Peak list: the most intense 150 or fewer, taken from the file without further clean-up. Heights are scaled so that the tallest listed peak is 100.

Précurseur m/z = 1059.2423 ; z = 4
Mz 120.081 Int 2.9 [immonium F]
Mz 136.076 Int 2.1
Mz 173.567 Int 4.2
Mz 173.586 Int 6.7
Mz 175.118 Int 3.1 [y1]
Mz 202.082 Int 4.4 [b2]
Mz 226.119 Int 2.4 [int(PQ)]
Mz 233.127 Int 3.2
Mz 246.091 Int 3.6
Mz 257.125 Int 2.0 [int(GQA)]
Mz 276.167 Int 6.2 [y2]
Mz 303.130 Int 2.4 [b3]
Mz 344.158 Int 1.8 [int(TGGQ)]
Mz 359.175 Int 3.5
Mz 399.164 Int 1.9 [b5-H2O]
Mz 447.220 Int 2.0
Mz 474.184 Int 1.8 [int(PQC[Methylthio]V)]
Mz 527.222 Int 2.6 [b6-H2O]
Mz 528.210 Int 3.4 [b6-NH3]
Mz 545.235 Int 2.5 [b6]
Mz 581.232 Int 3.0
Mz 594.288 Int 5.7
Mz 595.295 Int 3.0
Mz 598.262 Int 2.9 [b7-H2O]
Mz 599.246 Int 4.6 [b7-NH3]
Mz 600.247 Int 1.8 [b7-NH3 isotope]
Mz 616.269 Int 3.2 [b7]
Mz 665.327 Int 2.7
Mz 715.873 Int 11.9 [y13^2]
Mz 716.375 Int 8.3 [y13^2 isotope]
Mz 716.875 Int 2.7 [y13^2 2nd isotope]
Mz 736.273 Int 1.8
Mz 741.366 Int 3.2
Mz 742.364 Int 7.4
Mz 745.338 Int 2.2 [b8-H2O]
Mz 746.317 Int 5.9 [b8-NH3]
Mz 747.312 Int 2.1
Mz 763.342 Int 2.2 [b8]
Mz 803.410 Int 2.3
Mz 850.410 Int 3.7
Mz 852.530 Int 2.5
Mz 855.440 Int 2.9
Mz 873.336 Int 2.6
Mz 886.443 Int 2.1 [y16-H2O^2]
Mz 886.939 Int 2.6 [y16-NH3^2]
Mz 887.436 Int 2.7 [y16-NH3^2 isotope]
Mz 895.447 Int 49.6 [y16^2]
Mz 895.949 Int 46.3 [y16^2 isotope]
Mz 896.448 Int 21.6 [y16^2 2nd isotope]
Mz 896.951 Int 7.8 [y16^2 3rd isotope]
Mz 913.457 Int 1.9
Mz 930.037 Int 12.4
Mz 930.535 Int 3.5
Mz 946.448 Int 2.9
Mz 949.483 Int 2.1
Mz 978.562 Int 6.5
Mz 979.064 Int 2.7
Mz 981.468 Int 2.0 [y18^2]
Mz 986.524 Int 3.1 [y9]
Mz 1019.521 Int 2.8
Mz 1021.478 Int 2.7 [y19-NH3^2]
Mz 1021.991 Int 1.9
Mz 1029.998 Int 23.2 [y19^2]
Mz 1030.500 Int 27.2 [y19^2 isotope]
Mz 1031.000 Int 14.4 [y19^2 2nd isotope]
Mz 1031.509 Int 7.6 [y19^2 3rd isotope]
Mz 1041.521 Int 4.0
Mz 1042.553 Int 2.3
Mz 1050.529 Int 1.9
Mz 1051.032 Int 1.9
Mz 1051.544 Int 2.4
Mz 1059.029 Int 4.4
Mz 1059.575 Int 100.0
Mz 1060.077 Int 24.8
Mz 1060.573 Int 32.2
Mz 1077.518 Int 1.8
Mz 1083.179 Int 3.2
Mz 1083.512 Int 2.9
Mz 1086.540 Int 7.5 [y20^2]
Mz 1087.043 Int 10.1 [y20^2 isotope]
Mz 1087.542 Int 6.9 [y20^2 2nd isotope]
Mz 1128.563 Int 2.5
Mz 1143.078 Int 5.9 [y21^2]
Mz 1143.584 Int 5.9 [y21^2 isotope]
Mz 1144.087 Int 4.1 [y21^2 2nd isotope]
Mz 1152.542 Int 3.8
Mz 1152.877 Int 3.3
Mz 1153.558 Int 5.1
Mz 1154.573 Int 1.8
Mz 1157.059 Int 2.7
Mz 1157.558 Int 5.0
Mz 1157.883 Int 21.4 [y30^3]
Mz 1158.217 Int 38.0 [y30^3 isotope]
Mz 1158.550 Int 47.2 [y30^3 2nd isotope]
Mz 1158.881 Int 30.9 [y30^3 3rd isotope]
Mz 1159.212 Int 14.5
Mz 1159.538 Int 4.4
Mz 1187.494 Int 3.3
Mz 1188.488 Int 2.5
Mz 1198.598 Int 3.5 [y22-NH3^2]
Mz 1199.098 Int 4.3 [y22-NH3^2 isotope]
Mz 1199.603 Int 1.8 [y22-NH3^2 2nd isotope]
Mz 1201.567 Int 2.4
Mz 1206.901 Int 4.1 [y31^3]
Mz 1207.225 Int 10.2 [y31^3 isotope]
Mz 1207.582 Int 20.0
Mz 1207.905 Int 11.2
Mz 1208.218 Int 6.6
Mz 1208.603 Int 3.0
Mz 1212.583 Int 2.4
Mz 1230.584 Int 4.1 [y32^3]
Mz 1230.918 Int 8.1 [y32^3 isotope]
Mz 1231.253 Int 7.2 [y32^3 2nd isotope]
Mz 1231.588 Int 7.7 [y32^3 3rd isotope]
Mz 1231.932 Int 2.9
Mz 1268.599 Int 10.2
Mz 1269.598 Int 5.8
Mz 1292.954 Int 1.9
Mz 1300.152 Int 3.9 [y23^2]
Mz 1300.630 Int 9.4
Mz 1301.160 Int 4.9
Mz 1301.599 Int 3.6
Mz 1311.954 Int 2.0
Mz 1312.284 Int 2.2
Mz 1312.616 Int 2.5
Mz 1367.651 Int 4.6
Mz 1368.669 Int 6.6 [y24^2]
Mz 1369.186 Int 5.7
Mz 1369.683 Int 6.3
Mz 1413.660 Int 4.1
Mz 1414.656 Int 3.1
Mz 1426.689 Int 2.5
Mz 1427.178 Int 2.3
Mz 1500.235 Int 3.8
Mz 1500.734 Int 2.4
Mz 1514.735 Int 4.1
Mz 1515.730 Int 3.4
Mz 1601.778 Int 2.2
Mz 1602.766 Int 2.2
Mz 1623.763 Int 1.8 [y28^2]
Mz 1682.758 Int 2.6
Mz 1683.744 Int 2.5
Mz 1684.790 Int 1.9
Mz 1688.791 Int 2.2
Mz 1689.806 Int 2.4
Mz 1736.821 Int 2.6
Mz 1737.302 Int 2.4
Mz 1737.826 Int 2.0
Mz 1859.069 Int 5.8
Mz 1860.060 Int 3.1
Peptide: SNTGGQAFPQC[Methylthio]VFDHWQILPGDPFDNSSRPSQVVAETR
Match confidence: high
Other candidates: nothing close
Mods: methylthio (MMTS) blocking on C11 | Theoretical neutral mass: 4232.9433 Da | Error: -0.7 ppm | Bonds covered: 17 of 37 | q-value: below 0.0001 | Protein: Elongation factor 2 (Eef2, P58252)

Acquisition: Organism(s): Mus musculus. Lacrimal glands lysed in 8 M urea buffer, sonicated; 200 µg protein digested with trypsin/Lys-C on S-Trap; nanoLC (C18, 120 min gradient) on Orbitrap Fusion, DDA top-20 HCD, label-free quantitation. Recorded for this sample: material: lacrimal gland; strain: BALB/c; health: healthy control; time: 38 weeks of age; extract: urea lysate, S-Trap tryptic digest. Proteolysis was carried out with trypsin. Acquisition: HCD on Orbitrap Fusion ETD.